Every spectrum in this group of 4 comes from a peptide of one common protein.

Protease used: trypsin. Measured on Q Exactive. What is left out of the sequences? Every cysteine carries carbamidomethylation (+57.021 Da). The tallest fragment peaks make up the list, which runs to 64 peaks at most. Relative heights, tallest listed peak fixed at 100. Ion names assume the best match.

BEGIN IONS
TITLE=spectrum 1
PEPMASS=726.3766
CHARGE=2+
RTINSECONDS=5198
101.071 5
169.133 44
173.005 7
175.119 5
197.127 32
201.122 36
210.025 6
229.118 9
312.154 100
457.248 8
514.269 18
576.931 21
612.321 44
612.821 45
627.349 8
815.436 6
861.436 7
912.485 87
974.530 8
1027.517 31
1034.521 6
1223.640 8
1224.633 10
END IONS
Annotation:
| m/z | ion |
|---|---|
| 175.119 | y1 |
| 457.248 | y4 |
| 514.269 | y5 |
| 627.349 | y6 |
| 815.436 | y8 |
| 912.485 | y9 |
| 1027.517 | y10 |
| 1223.640 | y12 |
| 612.321 | y12 2+ |
| 229.118 | b2 |
| 201.122 | a2 |
| 169.133 | int VP-CO |
| 197.127 | int VP |
| 312.154 | int PVD |
| 612.821 | y12 2+ isotope |
| 1224.633 | y12 isotope |
Shortlist:
1. EVPVDPSTLGPNAR - very strong, 99%

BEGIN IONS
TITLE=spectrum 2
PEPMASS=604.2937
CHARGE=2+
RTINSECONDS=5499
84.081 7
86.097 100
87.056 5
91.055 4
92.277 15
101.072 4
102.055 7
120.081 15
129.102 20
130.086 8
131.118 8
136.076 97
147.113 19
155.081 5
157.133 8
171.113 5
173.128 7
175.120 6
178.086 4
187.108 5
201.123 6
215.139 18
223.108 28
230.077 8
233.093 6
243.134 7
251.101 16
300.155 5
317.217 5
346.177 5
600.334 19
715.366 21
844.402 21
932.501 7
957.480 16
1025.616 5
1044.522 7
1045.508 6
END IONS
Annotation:
| m/z | ion |
|---|---|
| 147.113 | y1 |
| 317.217 | y3 |
| 600.334 | y6 |
| 715.366 | y7 |
| 844.402 | y8 |
| 957.480 | y9 |
| 1044.522 | y10 |
| 251.101 | b2 |
| 129.102 | y1-H2O |
| 130.086 | y1-NH3 |
| 233.093 | b2-H2O |
| 346.177 | b3-H2O |
| 223.108 | a2 |
| 155.081 | int GP |
| 171.113 | int GI |
| 173.128 | int SL-CO |
| 201.123 | int SL |
| 215.139 | int LE-CO |
| 243.134 | int LE |
| 300.155 | int EGI |
| 84.081 | imm(K-NH3) |
| 86.097 | imm(L/I) |
| 102.055 | imm(E) |
| 136.076 | imm(Y) |
Shortlist:
1. YSLEDGPEGIK - very strong, 99%

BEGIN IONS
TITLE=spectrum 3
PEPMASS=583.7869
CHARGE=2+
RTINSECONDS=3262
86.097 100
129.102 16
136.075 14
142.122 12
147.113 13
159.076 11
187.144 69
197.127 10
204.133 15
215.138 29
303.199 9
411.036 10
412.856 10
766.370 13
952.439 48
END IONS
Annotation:
| m/z | ion |
|---|---|
| 147.113 | y1 |
| 204.133 | y2 |
| 303.199 | y3 |
| 766.370 | y7 |
| 952.439 | y9 |
| 215.138 | b2 |
| 129.102 | y1-H2O |
| 197.127 | b2-H2O |
| 187.144 | a2 |
| 159.076 | int TG |
| 86.097 | imm(L/I) |
| 136.075 | imm(Y) |
Shortlist:
1. LTGEANDYVGK - very strong, 99%

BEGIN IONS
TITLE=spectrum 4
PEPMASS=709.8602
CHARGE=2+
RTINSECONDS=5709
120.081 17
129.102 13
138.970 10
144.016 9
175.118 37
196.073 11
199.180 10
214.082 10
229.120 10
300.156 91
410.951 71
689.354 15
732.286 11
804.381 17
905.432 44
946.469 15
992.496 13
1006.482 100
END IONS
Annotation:
| m/z | ion |
|---|---|
| 175.118 | y1 |
| 689.354 | y6 |
| 804.381 | y7 |
| 905.432 | y8 |
| 1006.482 | y9 |
| 300.156 | b3 |
| 229.120 | int DL |
Shortlist:
1. ADLLTTDSAQIDR - very strong, 99%

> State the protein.
glutamate synthase (ferredoxin) (glsF, B8CE01, Thalassiosira pseudonana).